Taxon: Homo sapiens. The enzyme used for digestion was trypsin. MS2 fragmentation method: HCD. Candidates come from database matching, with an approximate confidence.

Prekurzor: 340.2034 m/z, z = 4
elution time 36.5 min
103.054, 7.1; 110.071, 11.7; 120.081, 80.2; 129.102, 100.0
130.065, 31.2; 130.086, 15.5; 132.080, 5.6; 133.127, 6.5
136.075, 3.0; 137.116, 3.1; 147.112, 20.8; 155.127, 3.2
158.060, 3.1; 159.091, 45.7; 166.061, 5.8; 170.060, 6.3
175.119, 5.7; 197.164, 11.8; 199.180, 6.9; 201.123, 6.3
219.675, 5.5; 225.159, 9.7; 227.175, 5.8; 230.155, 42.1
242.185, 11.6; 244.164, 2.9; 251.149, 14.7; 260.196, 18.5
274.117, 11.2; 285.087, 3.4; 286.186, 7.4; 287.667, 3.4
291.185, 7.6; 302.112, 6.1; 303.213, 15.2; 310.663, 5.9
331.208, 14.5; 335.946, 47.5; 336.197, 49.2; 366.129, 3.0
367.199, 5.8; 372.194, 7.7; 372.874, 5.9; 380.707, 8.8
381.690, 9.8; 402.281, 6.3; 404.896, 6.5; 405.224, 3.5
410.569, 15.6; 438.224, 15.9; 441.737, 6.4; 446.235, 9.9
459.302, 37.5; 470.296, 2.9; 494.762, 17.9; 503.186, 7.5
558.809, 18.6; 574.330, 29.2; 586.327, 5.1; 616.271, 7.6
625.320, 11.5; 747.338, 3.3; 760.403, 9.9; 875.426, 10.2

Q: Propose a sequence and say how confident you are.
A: {"KLKLDWDGVRK": "high"}

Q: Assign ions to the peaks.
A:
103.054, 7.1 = ?; 110.071, 11.7 = ?; 120.081, 80.2 = ?; 129.102, 100.0 = y1-H2O
130.065, 31.2 = ?; 130.086, 15.5 = y1-NH3; 132.080, 5.6 = ?; 133.127, 6.5 = ?
136.075, 3.0 = ?; 137.116, 3.1 = ?; 147.112, 20.8 = y1; 155.127, 3.2 = ?
158.060, 3.1 = ?; 159.091, 45.7 = immonium W; 166.061, 5.8 = ?; 170.060, 6.3 = ?
175.119, 5.7 = ?; 197.164, 11.8 = ?; 199.180, 6.9 = ?; 201.123, 6.3 = ?
219.675, 5.5 = ?; 225.159, 9.7 = b2-NH3; 227.175, 5.8 = ?; 230.155, 42.1 = y4^2
242.185, 11.6 = b2; 244.164, 2.9 = ?; 251.149, 14.7 = ?; 260.196, 18.5 = ?
274.117, 11.2 = internal DW-CO; 285.087, 3.4 = ?; 286.186, 7.4 = y2-NH3; 287.667, 3.4 = y5^2
291.185, 7.6 = b5-NH3^2; 302.112, 6.1 = internal DW; 303.213, 15.2 = y2; 310.663, 5.9 = ?
331.208, 14.5 = ?; 335.946, 47.5 = precursor-NH3^4; 336.197, 49.2 = precursor-NH3^4 isotope; 366.129, 3.0 = ?
367.199, 5.8 = ?; 372.194, 7.7 = y6-NH3^2; 372.874, 5.9 = y9^3; 380.707, 8.8 = y6^2
381.690, 9.8 = ?; 402.281, 6.3 = y3; 404.896, 6.5 = ?; 405.224, 3.5 = ?
410.569, 15.6 = y10^3; 438.224, 15.9 = y7^2; 441.737, 6.4 = b7-NH3^2; 446.235, 9.9 = ?
459.302, 37.5 = y4; 470.296, 2.9 = internal LKLD; 494.762, 17.9 = y8^2; 503.186, 7.5 = ?
558.809, 18.6 = y9^2; 574.330, 29.2 = y5; 586.327, 5.1 = ?; 616.271, 7.6 = ?
625.320, 11.5 = ?; 747.338, 3.3 = ?; 760.403, 9.9 = y6; 875.426, 10.2 = y7

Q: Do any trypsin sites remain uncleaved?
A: Yes: after K1, K3 and R10 (3 in all).